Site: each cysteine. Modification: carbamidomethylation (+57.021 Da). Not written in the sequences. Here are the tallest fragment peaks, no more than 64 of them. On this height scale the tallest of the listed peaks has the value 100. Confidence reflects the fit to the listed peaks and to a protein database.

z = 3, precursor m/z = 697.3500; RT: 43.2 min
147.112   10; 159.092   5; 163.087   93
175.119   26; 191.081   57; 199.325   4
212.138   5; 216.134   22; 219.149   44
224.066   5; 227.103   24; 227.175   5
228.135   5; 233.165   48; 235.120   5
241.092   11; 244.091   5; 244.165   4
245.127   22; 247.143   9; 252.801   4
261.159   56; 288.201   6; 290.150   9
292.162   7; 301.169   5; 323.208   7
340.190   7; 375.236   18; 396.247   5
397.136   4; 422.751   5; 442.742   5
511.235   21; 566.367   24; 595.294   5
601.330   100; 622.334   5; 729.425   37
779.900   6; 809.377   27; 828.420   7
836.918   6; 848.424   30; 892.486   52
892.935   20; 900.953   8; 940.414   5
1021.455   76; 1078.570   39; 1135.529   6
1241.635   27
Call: [Carbamyl]-FVQDTSKYWYKPEISR (confidence 0.99)
Mods: carbamylation on the N-terminus | Chemical formula: C97H140N24O28 | Precursor error: +0.6 ppm | Share of listed intensity explained: 54% | Backbone bonds with an ion: 10 of 15 | From protein: Tensin-1 (TNS1, Q9HBL0) | Neutral mass: 2089.028 Da
Fragment annotation:
159.092 W immonium
163.087 a1
175.119 y1
191.081 b1
216.134 int. SK
227.103 int. PE
228.135 int. VQ
244.091 int. QD
245.127 y2-NH3
290.150 b2
292.162 y5-H2O^2
301.169 y5^2
375.236 y3
601.330 y5
729.425 y6
836.918 y13^2
892.486 y7
900.953 y14^2
1078.570 y8
1241.635 y9

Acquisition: The sample under study is from Homo sapiens. Recorded for this sample: material: lung tissue; clinical group: adjacent non-tumor lung; method: label-free LC-MS/MS, Q Exactive, basic reversed-phase fractionation; fraction: bRPLC fraction 06. Protein cleavage by trypsin. Fragmented using HCD.